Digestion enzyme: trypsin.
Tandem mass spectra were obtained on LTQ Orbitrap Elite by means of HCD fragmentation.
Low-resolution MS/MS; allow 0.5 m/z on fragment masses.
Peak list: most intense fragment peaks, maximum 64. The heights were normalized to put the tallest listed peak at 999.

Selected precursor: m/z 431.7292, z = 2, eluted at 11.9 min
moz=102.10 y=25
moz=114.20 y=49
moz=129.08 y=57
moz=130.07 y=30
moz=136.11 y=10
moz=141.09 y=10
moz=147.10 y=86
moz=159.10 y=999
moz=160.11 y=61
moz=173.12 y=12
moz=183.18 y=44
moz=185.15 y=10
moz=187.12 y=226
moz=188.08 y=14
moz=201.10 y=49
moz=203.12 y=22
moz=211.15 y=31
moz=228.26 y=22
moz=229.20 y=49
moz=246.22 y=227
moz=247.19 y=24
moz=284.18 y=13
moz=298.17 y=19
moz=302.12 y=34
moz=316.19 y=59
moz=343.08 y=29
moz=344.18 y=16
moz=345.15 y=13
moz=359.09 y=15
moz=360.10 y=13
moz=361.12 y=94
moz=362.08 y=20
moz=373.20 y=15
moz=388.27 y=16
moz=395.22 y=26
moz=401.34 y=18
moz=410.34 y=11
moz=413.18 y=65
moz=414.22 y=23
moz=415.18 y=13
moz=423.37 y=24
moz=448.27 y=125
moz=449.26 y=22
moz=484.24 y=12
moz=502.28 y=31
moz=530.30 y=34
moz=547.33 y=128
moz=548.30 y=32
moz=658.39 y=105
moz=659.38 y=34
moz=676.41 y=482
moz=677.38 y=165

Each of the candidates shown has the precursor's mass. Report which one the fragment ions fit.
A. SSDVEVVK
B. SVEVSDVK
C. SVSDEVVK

Option B. In terms of matched b and y ions, the counts are 4 for A, 11 for B and 6 for C.

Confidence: 99%
Peak assignments: {"147.10": "y1", "246.22": "y2", "361.12": "y3", "448.27": "y4", "547.33": "y5", "676.41": "y6", "187.12": "b2", "316.19": "b3", "502.28": "b5", "129.08": "y1-H2O", "228.26": "y2-H2O", "229.20": "y2-NH3", "530.30": "y5-NH3", "658.39": "y6-H2O", "159.10": "a2", "362.08": "y3 13C", "449.26": "y4 13C", "548.30": "y5 13C", "677.38": "y6 13C"}